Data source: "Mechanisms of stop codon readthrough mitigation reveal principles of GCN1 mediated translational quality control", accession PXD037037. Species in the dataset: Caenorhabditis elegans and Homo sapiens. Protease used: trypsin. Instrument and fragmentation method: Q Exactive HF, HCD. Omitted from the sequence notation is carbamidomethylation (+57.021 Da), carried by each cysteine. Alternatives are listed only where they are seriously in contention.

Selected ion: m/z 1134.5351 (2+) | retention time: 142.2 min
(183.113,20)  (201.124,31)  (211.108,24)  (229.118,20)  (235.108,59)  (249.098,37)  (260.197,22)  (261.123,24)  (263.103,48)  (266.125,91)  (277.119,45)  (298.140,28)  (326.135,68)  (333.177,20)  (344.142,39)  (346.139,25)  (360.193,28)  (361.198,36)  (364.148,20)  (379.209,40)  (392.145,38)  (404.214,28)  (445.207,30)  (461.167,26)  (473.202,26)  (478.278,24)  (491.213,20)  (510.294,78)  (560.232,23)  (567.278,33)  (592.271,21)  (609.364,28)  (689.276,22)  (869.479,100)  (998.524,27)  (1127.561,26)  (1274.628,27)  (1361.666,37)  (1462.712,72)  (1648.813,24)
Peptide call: EVDFESVTSFEEPYVSYIK - 99%
Elemental formula: C105H150N20O36
Monoisotopic mass: 2267.0522 Da
Error: +1.5 ppm
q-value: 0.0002
Source protein: Guanine nucleotide-binding protein subunit alpha (egl-30, G5EGU1)
Protein's organism: Caenorhabditis elegans
Precursor neutral mass: 2267.056 Da
Order taken from the database: E1-V2, S6-V7, P13-Y14, S16-Y17, I18-K19
Peak identities: 201.124 (a2) | 211.108 (b2-H2O) | 229.118 (b2) | 235.108 (int(SF)) | 260.197 (y2) | 261.123 (int(PY)) | 263.103 (int(DF)) | 277.119 (int(FE)) | 326.135 (b3-H2O) | 344.142 (b3) | 346.139 (int(FES-H2O)) | 360.193 (int(PYV)) | 364.148 (int(FES)) | 392.145 (int(DFE)) | 473.202 (b4-H2O) | 491.213 (b4) | 510.294 (y4) | 609.364 (y5) | 689.276 (b6-H2O) | 869.479 (y7) | 998.524 (y8) | 1127.561 (y9) | 1274.628 (y10) | 1361.666 (y11) | 1462.712 (y12) | 1648.813 (y14)
Likely also present: HQLVSAFTLNTMELIYAGEK, charge 2, m/z 1133.08; its peaks: 266.125 (b2) | 333.177 (y3) | 379.209 (b3) | 404.214 (y4) | 478.278 (b4) | 567.278 (y5)